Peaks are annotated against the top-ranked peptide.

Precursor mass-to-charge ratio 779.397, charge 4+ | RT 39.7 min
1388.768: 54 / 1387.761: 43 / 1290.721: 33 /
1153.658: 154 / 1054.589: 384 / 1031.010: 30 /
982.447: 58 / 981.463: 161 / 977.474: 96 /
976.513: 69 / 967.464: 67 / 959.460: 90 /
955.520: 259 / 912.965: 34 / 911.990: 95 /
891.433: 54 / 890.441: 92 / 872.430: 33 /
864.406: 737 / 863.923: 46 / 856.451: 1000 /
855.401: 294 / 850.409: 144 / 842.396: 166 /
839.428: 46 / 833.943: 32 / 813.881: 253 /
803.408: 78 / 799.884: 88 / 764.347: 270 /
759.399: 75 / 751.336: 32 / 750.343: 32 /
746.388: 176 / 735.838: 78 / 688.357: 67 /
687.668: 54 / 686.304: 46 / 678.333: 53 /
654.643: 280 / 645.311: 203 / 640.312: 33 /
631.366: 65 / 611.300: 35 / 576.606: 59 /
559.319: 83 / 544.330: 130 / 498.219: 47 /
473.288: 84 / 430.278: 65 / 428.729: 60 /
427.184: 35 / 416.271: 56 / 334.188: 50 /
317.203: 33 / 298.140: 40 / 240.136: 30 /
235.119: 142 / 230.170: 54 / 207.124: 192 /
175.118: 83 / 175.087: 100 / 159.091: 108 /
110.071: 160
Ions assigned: nothing assigned
Call: unidentified
Neutral mass: 3113.559 Da

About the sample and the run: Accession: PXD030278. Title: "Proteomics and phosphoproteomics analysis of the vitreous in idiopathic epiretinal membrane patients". The sample was obtained from Homo sapiens. Experimental condition: material: vitreous humor. The protein sample was treated with trypsin for digestion. Run on Orbitrap Exploris 480, fragmented with HCD.